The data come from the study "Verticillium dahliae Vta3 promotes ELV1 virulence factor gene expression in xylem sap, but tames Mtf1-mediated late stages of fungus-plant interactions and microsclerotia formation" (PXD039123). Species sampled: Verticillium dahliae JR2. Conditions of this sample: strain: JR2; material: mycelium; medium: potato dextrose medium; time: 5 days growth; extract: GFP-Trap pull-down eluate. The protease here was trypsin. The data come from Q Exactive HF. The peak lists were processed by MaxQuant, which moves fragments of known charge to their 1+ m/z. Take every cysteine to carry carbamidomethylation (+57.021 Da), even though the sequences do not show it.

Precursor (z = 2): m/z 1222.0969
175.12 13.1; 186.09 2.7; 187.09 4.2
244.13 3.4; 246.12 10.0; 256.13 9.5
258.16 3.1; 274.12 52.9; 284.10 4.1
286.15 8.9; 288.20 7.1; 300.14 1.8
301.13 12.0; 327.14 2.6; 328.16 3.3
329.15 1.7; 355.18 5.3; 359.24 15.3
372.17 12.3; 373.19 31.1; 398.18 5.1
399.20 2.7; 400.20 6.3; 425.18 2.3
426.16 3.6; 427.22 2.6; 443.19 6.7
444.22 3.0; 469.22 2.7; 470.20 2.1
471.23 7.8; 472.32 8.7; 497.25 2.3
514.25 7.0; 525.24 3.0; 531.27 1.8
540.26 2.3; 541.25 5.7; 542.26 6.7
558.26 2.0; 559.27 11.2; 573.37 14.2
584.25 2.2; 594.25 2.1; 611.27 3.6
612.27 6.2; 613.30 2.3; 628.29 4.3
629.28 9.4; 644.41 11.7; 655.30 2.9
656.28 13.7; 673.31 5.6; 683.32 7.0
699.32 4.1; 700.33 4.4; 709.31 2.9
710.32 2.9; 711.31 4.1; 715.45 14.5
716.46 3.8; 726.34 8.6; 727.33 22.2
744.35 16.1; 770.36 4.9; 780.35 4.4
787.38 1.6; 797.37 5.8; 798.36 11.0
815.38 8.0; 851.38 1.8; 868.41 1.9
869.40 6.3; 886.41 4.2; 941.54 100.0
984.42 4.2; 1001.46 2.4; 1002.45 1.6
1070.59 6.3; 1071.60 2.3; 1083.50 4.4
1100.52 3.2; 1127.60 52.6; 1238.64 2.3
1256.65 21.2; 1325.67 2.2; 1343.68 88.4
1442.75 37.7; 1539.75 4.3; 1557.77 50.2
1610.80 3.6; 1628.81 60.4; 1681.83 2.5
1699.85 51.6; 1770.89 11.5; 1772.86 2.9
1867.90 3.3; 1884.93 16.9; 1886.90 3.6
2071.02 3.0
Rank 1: SWVWNAAADVSEGEPEAATLAIR
Certainty: very strong
PTMs: none
Molecular formula: C108H163N29O36
Calculated mass: 2442.1816 Da
Mass error: -0.9 ppm
Share of listed intensity explained: 83%
Bond coverage: 20 of 22
Observed mass: 2442.179 Da
Assigned peaks: 175.12: y1, 186.09: int(NA), 244.13: int(AAT), 246.12: a2, 258.16: int(WV-CO), 274.12: b2, 286.15: int(WV), 288.20: y2, 301.13: int(WN), 328.16: int(NAAA), 329.15: int(AAAD), 355.18: b3-H2O, 359.24: y3, 372.17: int(WNA), 373.19: b3, 400.20: int(VWN), 471.23: int(VWNA), 472.32: y4, 531.27: a4, 559.27: b4, 573.37: y5, 644.41: y6, 655.30: b5-H2O, 656.28: b5-NH3, 673.31: b5, 715.45: y7, 726.34: b6-H2O, 744.35: b6, 787.38: a7, 797.37: b7-H2O, 798.36: b7-NH3, 815.38: b7, 868.41: b8-H2O, 869.40: b8-NH3, 886.41: b8, 941.54: y9, 984.42: b9-NH3, 1001.46: b9, 1070.59: y10, 1083.50: b10-NH3, 1100.52: b10, 1127.60: y11, 1238.64: y12-H2O, 1256.65: y12, 1325.67: y13-H2O, 1343.68: y13, 1442.75: y14, 1539.75: y15-H2O, 1557.77: y15, 1610.80: y16-H2O, 1628.81: y16, 1681.83: y17-H2O, 1699.85: y17, 1770.89: y18, 1867.90: y19-NH3, 1884.93: y19, 2071.02: y20